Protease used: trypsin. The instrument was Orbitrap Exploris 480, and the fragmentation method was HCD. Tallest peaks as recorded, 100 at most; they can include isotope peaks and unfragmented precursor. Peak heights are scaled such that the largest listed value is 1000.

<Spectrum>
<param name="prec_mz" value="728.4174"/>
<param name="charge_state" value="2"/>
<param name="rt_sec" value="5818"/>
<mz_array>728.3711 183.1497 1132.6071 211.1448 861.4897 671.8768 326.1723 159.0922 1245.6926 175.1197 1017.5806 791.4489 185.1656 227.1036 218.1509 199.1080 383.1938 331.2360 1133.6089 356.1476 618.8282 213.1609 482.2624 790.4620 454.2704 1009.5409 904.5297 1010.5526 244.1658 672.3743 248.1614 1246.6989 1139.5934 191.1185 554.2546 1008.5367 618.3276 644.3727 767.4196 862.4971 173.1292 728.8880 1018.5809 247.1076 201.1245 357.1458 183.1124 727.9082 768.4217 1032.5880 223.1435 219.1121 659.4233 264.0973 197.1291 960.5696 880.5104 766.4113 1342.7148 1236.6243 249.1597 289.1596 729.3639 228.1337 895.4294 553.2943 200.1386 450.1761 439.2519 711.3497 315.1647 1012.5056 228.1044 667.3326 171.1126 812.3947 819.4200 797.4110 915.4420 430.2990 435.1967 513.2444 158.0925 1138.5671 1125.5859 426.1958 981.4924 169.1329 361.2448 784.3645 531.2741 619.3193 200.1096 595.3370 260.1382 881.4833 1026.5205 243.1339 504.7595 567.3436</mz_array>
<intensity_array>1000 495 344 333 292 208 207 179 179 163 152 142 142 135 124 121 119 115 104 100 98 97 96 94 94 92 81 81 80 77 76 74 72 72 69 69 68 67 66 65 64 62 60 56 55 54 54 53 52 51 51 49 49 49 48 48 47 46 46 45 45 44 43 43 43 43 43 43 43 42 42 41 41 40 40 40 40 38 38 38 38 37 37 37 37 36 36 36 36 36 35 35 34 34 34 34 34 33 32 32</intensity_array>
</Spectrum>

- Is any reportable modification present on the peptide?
  None.

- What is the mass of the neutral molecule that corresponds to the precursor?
  Evaluating 2 × (m/z − 1.00728) gives 1454.820 Da.

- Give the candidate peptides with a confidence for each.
  IPLDGVAMQTVLAK
Estimated confidence: firm, 99%

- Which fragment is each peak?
  183.15 (a2), 200.14 (y2-H2O), 201.12 (y2-NH3), 211.14 (b2), 218.15 (y2), 228.13 (int. GVA), 326.17 (int. PLD), 331.24 (y3), 383.19 (int. PLDG), 430.30 (y4), 439.25 (b4), 482.26 (int. PLDGV), 595.34 (b6), 659.42 (y6), 671.88 (y13++), 672.37 (y13++ isotope), 790.46 (y7), 797.41 (b8), 861.49 (y8), 862.50 (y8 isotope), 960.57 (y9), 1008.54 (b10-H2O), 1017.58 (y10), 1018.58 (y10 isotope), 1026.52 (b10), 1125.59 (b11), 1132.61 (y11), 1133.61 (y11 isotope), 1245.69 (y12), 1246.70 (y12 isotope), 1342.71 (y13)

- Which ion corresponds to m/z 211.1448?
  That's b2 at m/z 211.1448, in other words the first 2 residues (IP), charge 1+.

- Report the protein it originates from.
  Glycogen debranching enzyme (A0A8R2R4E8), residues 192 to 205 (other genes whose proteins hold it: 1).